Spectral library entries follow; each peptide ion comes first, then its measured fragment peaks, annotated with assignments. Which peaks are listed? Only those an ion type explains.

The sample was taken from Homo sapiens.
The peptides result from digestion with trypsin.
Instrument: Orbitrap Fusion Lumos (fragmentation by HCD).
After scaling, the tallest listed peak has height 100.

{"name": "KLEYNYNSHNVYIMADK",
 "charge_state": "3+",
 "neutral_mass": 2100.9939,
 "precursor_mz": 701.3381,
 "moz": [101.108,102.055,104.053,110.072,129.102,130.086,136.076,147.113,186.123,203.085,214.119,215.139,224.175,225.097,225.159,242.185,243.134,244.129,249.160,250.118,252.109,262.139,277.155,278.113,318.111,333.176,353.218,371.233,377.181,389.146,407.158,431.198,464.217,490.265,534.295,545.767,575.268,577.301,623.775,631.305,632.293,681.825,695.664,696.000,740.364,763.358,784.853,811.392,839.430,866.385,922.398,930.911,953.477,987.457,987.956,1012.471,1090.524,1177.565,1291.598],
 "abundance": [8,3,9,35,100,19,23,28,1,1,2,5,4,1,4,4,5,4,2,2,2,22,2,6,2,19,2,5,3,3,2,1,17,3,1,1,2,6,1,2,9,7,3,4,9,5,1,2,5,3,1,3,8,1,2,4,3,2,3],
 "ion": ["a1","immonium E","immonium M","immonium H","y1-18","y1-17","immonium Y","y1","internal NV-28","internal MA","internal NV","internal LE-28","b2-18","internal SH","b2-17","b2","internal LE","y2-18","internal YI-28","internal YN-28","internal HN","y2","internal YI","internal YN","internal MAD","y3","b3-18","b3","internal NVY","internal EYN-18","internal EYN","internal IMAD","y4","internal NVYI","b4","y9^2+","b9^2+","y5","b10-17^2+","b5-17","b10^2+","b11^2+","precursor-17^3+","precursor-17^3+ iso1","y6","b12^2+","y13^2+","b6","y7","y14^2+","y15-17^2+","y15^2+","y8","y16^2+","y16^2+ iso1","b8","y9","y10","y11"]}
Assignment confidence: very high, 99%

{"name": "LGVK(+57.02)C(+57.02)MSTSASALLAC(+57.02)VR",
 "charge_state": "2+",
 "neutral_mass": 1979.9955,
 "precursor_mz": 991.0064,
 "moz": [112.088,133.043,171.113,175.119,257.161,274.187,285.192,331.142,346.154,379.112,417.192,434.218,437.288,438.271,445.226,455.298,502.245,505.256,587.330,598.302,615.328,618.341,718.375,731.421,746.370,802.465,815.389,833.399,856.418,889.493,905.945,934.453,960.529,1047.560,1074.509,1092.515,1148.608,1217.617,1235.640,1250.586,1348.662,1366.685,1476.745,1526.715,1711.812],
 "abundance": [3,3,12,45,3,16,14,7,3,3,4,31,7,11,3,15,3,51,4,12,33,46,7,23,24,18,4,11,34,42,7,9,33,66,3,4,57,8,86,4,4,72,3,100,7],
 "ion": ["immonium R-17","immonium C(cam)","b2","y1","y2-17","y2","internal VK(+57.02)","internal AC(+57.02)V","internal K(+57.02)C(+57.02)","internal C(+57.02)MS","y3-17","y3","b4-18","b4-17","internal VK(+57.02)C(+57.02)","b4","b9-18^2+","y4","a5","b5-17","b5","y5","a6","y6","b6","y7","b7-18","b7","y15^2+","y8","y16^2+","b8","y9","y10","b10-18","b10","y11","y12-18","y12","b12","y13-18","y13","b14","y14","y15"]}
Assignment confidence: high, 90%